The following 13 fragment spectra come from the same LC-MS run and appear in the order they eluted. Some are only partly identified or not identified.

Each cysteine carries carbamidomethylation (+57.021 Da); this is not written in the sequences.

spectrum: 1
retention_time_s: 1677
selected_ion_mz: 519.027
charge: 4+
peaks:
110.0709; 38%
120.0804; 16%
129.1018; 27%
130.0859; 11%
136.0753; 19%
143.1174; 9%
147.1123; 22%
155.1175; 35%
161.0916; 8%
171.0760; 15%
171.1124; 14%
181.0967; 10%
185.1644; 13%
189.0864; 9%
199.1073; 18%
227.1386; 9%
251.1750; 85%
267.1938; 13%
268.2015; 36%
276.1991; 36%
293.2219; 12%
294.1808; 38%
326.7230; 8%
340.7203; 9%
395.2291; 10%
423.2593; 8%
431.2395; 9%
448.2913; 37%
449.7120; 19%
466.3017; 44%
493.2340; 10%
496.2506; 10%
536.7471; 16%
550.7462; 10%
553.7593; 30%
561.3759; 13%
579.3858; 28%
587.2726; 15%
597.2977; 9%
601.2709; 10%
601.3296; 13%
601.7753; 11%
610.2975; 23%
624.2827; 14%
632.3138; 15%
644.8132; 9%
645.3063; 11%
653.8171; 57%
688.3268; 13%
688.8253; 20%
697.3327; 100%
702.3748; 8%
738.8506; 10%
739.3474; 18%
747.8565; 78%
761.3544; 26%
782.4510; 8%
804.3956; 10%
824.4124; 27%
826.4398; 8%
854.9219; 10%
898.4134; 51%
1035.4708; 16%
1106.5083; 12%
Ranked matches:
1. (+26)-IKPTITSSLAHHESNHFK (very likely, 85%)
Assignments:
147.11: y1
294.18: y2
431.24: y3
632.31: y5
761.35: y6
898.41: y7
449.71: y7^2
1035.47: y8
1106.51: y9
553.76: y9^2
610.30: y10^2
653.82: y11^2
697.33: y12^2
747.86: y13^2
804.40: y14^2
854.92: y15^2
268.20: b2
466.30: b4
579.39: b5
340.72: b6^2
129.10: y1-H2O
130.09: y1-NH3
644.81: y11-H2O^2
645.31: y11-NH3^2
688.33: y12-H2O^2
688.83: y12-NH3^2
738.85: y13-H2O^2
739.35: y13-NH3^2
251.18: b2-NH3
448.29: b4-H2O
561.38: b5-H2O
161.09: internal-TS-CO
171.08: internal-TS-H2O
171.11: internal-PT-CO
181.10: internal-PT-H2O
189.09: internal-TS
199.11: internal-PT
110.07: immonium H
120.08: immonium F

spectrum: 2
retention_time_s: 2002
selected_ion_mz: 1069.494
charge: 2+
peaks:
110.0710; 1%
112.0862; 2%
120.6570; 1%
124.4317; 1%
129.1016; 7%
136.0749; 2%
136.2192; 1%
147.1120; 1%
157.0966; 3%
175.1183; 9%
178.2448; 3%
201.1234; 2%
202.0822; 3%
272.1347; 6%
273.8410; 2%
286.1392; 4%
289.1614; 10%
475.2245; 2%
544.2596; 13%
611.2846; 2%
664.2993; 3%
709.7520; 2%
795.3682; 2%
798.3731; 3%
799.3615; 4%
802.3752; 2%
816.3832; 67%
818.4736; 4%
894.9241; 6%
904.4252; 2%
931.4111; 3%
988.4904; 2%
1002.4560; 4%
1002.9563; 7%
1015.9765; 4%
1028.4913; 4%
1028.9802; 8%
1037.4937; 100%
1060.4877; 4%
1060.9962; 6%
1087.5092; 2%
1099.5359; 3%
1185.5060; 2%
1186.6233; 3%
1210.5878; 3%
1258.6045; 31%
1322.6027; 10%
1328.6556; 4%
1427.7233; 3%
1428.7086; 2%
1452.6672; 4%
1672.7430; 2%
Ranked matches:
1. GVEVGYM(ox)LADRDPE(me)TGENR (long shot, 35%)
Assignments:
175.12: y1
289.16: y2
475.22: y4
816.38: y7
931.41: y8
1087.51: y9
544.26: y9^2
157.10: b2
286.14: b3
1322.60: b12
272.13: y2-NH3
798.37: y7-H2O
799.36: y7-NH3
1185.51: y10-NH3
1258.60: b12-CH4SO
129.10: a2
1037.49: precursor-CH4SO^2
1060.49: precursor-H2O^2
112.09: immonium R-NH3
136.07: immonium Y
1061.00: precursor-H2O^2 M+1

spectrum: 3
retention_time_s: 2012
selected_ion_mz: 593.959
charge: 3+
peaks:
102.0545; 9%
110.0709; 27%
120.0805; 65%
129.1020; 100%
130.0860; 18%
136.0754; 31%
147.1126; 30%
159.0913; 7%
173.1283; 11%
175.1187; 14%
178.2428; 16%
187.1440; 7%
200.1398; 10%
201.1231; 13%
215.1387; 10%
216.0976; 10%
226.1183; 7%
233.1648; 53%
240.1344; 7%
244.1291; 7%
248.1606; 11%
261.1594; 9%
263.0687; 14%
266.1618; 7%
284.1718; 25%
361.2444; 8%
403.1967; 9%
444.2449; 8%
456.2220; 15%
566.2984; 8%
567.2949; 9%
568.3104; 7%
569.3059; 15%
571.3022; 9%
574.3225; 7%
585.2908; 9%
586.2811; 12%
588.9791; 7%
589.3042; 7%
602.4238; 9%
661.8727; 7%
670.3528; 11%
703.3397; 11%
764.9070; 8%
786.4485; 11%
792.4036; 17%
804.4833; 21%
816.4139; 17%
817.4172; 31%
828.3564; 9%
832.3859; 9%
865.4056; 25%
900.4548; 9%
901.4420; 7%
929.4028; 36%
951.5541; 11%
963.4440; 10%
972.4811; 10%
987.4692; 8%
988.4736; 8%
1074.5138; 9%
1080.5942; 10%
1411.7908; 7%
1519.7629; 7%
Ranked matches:
1. KDDISLSGM(ox)FTLGN(deam)HK (near certain, 98%)
Assignments:
147.11: y1
284.17: y2
456.22: y4
569.31: y5
670.35: y6
817.42: y7
244.13: b2
816.41: b8
963.44: b9
129.10: y1-H2O
130.09: y1-NH3
266.16: y2-H2O
900.45: y8-CH4SO
226.12: b2-H2O
110.07: immonium H
120.08: immonium F

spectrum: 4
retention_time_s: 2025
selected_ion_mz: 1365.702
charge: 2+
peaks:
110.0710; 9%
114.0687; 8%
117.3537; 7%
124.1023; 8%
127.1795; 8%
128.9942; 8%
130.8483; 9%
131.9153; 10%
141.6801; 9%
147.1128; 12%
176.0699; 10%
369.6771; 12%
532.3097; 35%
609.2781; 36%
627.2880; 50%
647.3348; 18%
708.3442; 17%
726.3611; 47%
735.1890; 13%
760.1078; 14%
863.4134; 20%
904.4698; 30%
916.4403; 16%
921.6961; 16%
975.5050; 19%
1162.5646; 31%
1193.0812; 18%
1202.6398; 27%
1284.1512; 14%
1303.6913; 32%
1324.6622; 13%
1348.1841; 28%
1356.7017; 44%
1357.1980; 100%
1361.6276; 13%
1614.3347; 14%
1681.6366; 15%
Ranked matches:
1. (ac)-VNFSHVHAIDKHTNLAGSIDNATVK (toss-up, 40%)
Assignments:
147.11: y1
532.31: y5
647.33: y6
904.47: y9
975.51: y10
1202.64: y12
1303.69: y13
627.29: b5
726.36: b6
863.41: b7
1162.56: b10
609.28: b5-H2O
708.34: b6-H2O
916.44: b8-H2O
1284.15: b24-NH3^2
1356.70: precursor-H2O^2
1357.20: precursor-NH3^2
110.07: immonium H

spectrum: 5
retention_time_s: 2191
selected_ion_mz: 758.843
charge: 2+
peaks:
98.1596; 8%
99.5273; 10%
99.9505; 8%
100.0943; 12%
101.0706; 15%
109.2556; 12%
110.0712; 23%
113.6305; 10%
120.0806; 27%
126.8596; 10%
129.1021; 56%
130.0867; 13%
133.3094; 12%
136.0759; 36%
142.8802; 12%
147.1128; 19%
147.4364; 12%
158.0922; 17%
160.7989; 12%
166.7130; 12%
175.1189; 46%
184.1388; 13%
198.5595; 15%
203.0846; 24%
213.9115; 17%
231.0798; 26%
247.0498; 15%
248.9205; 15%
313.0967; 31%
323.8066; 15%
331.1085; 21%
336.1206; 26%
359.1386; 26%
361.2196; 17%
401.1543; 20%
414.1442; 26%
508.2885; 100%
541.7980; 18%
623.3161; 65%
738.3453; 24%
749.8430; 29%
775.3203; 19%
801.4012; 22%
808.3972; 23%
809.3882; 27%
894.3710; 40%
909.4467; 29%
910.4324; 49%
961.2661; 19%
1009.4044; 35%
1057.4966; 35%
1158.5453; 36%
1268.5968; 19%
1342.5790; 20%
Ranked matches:
1. M(ox)TQ(-nh3)TFTANDFSVR (long shot, 25%)
Assignments:
175.12: y1
361.22: y3
508.29: y4
623.32: y5
808.40: y7
909.45: y8
1268.60: y11
894.37: b8
1009.40: b9
1342.58: b12
158.09: y1-NH3
231.08: b2-H2O
749.84: precursor-H2O^2
120.08: immonium F

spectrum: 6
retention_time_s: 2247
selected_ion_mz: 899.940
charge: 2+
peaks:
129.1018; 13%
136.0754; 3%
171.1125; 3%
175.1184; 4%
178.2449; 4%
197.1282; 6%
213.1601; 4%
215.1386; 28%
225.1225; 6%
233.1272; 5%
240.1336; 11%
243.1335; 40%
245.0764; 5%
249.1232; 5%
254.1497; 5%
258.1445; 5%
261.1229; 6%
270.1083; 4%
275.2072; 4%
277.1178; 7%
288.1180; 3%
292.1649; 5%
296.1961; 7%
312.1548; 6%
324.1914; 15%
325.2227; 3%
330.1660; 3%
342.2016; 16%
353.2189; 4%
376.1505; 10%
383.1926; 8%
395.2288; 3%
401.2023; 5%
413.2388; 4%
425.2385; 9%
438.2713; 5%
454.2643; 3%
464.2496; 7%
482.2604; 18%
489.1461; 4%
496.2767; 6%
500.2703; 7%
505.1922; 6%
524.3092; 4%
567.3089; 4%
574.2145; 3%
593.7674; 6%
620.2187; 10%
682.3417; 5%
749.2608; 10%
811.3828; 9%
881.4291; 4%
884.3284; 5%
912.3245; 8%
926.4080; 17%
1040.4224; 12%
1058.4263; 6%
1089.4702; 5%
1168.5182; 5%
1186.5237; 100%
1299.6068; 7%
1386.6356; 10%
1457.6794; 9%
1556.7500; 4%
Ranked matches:
1. ELVASIP(ox)FDEDEYKK (toss-up, 50%)
Assignments:
275.21: y2
438.27: y3
567.31: y4
682.34: y5
811.38: y6
926.41: y7
1186.52: y9
593.77: y9^2
1299.61: y10
1386.64: y11
1457.68: y12
1556.75: y13
243.13: b2
342.20: b3
413.24: b4
500.27: b5
129.10: y1-H2O
1168.52: y9-H2O
225.12: b2-H2O
324.19: b3-H2O
395.23: b4-H2O
482.26: b5-H2O
215.14: a2
171.11: internal-VA
213.16: internal-LV
233.13: internal-P(ox)F-CO
240.13: internal-VAS-H2O
245.08: internal-DE
258.14: internal-VAS
261.12: internal-P(ox)F
292.16: internal-YK
376.15: internal-P(ox)FD
489.15: internal-DEDE
505.19: internal-P(ox)FDE
620.22: internal-P(ox)FDED
749.26: internal-P(ox)FDEDE
136.08: immonium Y

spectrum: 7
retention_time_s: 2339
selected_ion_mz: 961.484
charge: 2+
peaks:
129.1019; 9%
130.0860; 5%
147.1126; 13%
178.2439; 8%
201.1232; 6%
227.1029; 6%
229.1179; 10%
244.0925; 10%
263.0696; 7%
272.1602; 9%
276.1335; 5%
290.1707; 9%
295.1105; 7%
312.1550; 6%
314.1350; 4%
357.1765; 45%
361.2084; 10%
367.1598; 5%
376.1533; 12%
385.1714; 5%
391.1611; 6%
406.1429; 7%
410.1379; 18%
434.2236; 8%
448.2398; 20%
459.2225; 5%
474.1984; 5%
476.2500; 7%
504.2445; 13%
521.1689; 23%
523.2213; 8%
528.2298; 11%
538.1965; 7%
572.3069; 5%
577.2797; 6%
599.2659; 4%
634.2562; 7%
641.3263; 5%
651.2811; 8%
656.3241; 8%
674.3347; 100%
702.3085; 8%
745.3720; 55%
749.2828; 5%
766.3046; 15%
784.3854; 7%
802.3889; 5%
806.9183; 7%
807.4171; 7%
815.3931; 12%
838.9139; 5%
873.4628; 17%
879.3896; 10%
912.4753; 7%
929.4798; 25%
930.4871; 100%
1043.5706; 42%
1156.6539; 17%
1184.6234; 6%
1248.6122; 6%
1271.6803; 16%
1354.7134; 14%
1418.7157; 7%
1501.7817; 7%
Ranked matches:
1. LDQFM(ox)DLIGKAPESAE(me)K (very likely, 90%)
Assignments:
147.11: y1
290.17: y2
361.21: y3
448.24: y4
577.28: y5
674.33: y6
745.37: y7
873.46: y8
930.49: y9
1043.57: y10
1156.65: y11
1271.68: y12
1418.72: y13
229.12: b2
357.18: b3
504.24: b4
651.28: b5
766.30: b6
879.39: b7
129.10: y1-H2O
130.09: y1-NH3
272.16: y2-H2O
656.32: y6-H2O
912.48: y9-H2O
1354.71: y13-CH4SO
1501.78: y14-CH4SO
838.91: y15-NH3^2
634.26: b5-NH3
702.31: b6-CH4SO
749.28: b6-NH3
815.39: b7-CH4SO
1184.62: b11-CH4SO
201.12: a2
476.25: a4
929.48: precursor-CH4SO^2
227.10: internal-PE
244.09: internal-DQ
263.07: internal-M(ox)D
276.13: internal-QF
295.11: internal-FM(ox)
314.14: internal-PES
376.15: internal-M(ox)DL
385.17: internal-APES
391.16: internal-DQF
410.14: internal-FM(ox)D
523.22: internal-FM(ox)DL
528.23: internal-PESAE(me)
538.20: internal-DQFM(ox)

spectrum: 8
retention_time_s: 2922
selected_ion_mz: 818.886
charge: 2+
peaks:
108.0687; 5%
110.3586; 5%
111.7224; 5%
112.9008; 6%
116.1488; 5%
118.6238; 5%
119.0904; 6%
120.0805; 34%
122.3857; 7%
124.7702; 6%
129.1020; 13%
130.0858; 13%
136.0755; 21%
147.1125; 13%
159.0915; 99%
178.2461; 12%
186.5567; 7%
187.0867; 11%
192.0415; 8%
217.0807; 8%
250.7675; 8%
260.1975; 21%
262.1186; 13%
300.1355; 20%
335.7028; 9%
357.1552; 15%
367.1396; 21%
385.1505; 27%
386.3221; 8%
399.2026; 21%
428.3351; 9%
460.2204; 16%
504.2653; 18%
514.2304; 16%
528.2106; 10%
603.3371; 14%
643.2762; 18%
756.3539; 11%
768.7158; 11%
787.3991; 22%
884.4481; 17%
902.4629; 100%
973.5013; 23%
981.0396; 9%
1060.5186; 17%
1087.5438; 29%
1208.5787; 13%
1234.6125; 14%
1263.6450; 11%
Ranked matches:
1. ESWFNAPW(ox)VDELK (likely, 65%)
2. ESWFNAP(ox)WVDELK (long shot, 5%)
Localization is not certain.
Assignments (first sequence):
147.11: y1
260.20: y2
504.27: y4
603.34: y5
902.46: y7
973.50: y8
1087.54: y9
1234.61: y10
217.08: b2
129.10: y1-H2O
130.09: y1-NH3
787.40: y6-H2O
884.45: y7-H2O
385.15: b3-H2O
262.12: internal-FN
300.14: internal-PW(ox)
399.20: internal-PW(ox)V
514.23: internal-PW(ox)VD
643.28: internal-PW(ox)VDE
756.35: internal-PW(ox)VDEL
120.08: immonium F
159.09: immonium W

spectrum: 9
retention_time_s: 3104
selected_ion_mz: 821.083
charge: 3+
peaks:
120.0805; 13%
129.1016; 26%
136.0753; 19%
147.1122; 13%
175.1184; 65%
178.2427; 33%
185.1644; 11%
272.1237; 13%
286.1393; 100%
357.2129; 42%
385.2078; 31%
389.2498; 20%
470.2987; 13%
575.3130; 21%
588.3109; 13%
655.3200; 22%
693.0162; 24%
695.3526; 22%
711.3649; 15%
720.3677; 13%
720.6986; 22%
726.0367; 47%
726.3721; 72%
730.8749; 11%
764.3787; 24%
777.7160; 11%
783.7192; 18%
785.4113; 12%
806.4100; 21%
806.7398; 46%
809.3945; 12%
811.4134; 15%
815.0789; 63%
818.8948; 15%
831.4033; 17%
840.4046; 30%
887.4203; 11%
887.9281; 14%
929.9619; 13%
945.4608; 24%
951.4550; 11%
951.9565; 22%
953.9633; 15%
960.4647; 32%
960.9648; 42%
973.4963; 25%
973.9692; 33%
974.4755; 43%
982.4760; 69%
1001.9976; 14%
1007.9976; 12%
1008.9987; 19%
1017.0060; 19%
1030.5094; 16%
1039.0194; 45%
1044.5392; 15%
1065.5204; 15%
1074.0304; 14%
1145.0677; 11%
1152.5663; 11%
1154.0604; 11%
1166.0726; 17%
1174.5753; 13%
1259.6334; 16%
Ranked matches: no confident match

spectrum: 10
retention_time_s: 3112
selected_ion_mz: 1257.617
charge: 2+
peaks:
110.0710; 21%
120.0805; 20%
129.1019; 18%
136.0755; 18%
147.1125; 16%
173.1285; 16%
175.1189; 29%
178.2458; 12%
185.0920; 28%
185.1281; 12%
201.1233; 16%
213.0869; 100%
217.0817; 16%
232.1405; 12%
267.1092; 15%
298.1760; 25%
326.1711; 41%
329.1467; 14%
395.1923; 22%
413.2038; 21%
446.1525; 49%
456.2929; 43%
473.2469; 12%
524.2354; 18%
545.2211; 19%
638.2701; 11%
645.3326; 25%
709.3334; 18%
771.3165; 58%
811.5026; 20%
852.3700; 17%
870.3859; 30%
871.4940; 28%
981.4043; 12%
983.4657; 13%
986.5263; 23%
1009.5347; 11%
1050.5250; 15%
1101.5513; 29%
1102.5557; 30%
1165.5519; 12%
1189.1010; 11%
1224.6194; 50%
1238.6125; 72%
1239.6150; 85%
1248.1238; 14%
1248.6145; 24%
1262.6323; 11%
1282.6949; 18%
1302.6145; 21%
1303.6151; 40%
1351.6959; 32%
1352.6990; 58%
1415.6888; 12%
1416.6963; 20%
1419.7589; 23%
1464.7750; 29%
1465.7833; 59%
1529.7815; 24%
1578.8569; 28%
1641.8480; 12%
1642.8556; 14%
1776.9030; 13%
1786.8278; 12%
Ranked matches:
1. HEQGWVDELHENLDELIPAIR selected as M+1 (toss-up, 60%)
Assignments:
175.12: y1
456.29: y4
811.50: y7
1282.69: y11
1419.76: y12
1776.90: y15
267.11: b2
638.27: b5
852.37: b7
981.40: b8
1248.12: precursor-H2O^2
1248.61: precursor-NH3^2
110.07: immonium H

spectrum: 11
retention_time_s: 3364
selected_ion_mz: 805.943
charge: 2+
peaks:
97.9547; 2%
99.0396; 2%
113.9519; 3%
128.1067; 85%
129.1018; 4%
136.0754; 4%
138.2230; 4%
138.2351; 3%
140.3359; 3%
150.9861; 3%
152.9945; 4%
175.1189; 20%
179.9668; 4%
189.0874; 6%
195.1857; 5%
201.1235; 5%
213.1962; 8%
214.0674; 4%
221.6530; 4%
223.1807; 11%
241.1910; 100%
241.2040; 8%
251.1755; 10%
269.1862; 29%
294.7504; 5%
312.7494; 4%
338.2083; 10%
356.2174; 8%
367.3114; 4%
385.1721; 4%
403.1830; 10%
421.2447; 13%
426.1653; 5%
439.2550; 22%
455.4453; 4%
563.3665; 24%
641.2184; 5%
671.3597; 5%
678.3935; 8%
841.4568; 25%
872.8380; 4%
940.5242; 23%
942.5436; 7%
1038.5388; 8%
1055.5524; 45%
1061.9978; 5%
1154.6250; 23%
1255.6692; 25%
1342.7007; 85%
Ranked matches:
1. (ac)-LISTVDVYDFLKR (likely, 80%)
Assignments:
175.12: y1
563.37: y4
678.39: y5
841.46: y6
940.52: y7
1055.55: y8
1154.63: y9
1255.67: y10
1342.70: y11
269.19: b2
356.22: b3
671.36: b6
251.18: b2-H2O
338.21: b3-H2O
439.26: b4-H2O
128.11: a1
241.19: a2
189.09: internal-ST
201.12: internal-IS
403.18: internal-STVD
426.17: internal-YDF
136.08: immonium Y

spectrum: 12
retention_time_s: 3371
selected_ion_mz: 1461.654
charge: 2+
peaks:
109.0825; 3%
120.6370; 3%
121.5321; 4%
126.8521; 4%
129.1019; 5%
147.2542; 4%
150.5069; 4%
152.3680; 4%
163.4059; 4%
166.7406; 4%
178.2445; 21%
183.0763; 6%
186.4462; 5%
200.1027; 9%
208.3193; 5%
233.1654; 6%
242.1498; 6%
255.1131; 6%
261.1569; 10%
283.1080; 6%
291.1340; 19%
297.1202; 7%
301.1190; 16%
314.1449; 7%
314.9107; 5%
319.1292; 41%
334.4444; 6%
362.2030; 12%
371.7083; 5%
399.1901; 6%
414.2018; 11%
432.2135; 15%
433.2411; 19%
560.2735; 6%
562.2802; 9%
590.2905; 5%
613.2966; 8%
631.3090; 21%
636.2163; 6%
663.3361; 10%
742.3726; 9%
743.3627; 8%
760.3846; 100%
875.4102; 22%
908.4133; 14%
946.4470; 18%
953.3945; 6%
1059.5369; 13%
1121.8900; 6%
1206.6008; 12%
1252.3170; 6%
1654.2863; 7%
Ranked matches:
1. (ac)-EFIQANYTGYDGDAEFLADPTEATNK (very likely, 90%)
Assignments:
261.16: y2
362.20: y3
433.24: y4
562.28: y5
663.34: y6
760.38: y7
875.41: y8
946.45: y9
1059.54: y10
1206.60: y11
319.13: b2
432.21: b3
560.27: b4
631.31: b5
908.41: b7
129.10: y1-H2O
742.37: y7-H2O
743.36: y7-NH3
301.12: b2-H2O
414.20: b3-H2O
613.30: b5-H2O
291.13: a2
200.10: internal-QA
242.15: internal-IQ
314.14: internal-QAN
399.19: internal-PTEA

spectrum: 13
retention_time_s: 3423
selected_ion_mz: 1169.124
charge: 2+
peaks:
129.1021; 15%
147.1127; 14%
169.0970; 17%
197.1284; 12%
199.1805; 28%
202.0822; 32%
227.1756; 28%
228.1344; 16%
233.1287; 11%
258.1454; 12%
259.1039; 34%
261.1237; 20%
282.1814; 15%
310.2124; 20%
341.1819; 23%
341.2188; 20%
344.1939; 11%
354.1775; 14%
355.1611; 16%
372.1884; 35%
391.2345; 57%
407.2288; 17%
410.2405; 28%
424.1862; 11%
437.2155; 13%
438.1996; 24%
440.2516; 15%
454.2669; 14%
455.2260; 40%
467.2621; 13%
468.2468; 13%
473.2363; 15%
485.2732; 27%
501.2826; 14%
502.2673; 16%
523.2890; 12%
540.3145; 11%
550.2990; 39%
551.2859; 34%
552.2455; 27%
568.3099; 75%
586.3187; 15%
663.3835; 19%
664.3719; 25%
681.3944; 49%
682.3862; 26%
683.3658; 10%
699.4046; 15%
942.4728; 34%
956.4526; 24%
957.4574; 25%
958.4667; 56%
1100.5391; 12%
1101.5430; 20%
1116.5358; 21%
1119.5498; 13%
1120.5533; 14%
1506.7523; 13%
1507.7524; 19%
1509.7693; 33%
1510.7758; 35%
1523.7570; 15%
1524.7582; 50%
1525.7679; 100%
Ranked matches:
1. IINSGLTIPALQGTP(ox)YYQPFK (long shot, 35%)
Assignments:
147.11: y1
391.23: y3
958.47: y7
1116.54: y9
1525.77: y13
227.18: b2
341.22: b3
485.27: b5
699.40: b7
129.10: y1-H2O
501.28: y4-H2O
502.27: y4-NH3
1507.75: y13-H2O
410.24: b4-H2O
467.26: b5-H2O
468.25: b5-NH3
681.39: b7-H2O
199.18: a2
258.15: internal-SGL
259.10: internal-NSG
282.18: internal-IPA
372.19: internal-INSG
552.25: internal-YYQP
568.31: internal-PALQGT

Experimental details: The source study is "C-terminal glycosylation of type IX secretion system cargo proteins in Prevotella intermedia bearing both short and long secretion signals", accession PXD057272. Derived from Prevotella intermedia ATCC 25611 = DSM 20706. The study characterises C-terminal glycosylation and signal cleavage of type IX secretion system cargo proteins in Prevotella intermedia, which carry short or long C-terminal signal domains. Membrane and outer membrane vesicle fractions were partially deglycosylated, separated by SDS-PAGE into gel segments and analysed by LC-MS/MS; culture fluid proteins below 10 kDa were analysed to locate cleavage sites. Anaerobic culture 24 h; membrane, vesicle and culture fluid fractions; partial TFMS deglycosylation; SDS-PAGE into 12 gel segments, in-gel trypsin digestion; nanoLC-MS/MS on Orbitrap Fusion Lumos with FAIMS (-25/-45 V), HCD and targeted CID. Experimental condition: strain: ATCC 25611; medium: brain-heart infusion and tryptic soy broth with hemin, vitamin K and cysteine; time: 24 h growth. Peptides were generated by digestion with trypsin. MS/MS acquired on Orbitrap Fusion Lumos.